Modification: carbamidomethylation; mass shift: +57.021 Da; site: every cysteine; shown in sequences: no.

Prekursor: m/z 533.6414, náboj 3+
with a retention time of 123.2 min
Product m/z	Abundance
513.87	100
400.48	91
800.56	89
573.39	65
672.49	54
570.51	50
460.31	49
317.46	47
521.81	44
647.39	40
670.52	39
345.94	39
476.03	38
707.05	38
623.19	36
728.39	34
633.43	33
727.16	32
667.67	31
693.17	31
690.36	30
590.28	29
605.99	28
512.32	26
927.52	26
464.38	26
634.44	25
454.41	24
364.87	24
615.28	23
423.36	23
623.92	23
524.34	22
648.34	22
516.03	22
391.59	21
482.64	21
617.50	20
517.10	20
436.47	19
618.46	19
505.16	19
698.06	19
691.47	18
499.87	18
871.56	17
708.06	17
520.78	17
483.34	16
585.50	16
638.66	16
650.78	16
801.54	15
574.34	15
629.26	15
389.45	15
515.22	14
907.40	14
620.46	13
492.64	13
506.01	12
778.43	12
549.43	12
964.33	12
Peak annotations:
513.87 b(10)++
400.48 b(8)++
800.56 y(7)+
573.39 y(5)+
672.49 y(6)+
570.51 b(11)++
460.31 y(4)+
670.52 b(13)++
728.39 b(7)+
727.16 b(14)++
693.17 y(13)++
605.99 b(12)++
927.52 b(9)+
464.38 b(9)++
364.87 b(7)++
615.28 b(6)+
436.47 y(8)++
871.56 y(8)+
585.50 y(11)++
801.54 y(7)+ iso1
574.34 y(5)+ iso1
Best candidate: LTSQANIAQVLAELK
ID confidence: confident
PTMs: none; Calculated monoisotopic mass: 1597.9039 Da; Precursor mass error: -1.0 ppm; Bond coverage: 11 of 14; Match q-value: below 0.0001; Measured neutral mass: 1597.902 Da; Residues whose order the peaks leave open: L1-T2, S3-Q4, A5-N6

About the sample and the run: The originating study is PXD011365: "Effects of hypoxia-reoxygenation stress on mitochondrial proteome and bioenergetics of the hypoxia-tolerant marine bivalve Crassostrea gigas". This sample is of Magallana gigas origin. Recorded for this sample: material: gill mitochondria; extract: phosphoprotein-enriched mitochondrial proteins. Proteolysis: trypsin. The peptide ions were fragmented by CID. Fragment masses are of low resolution, good to about 0.5 m/z.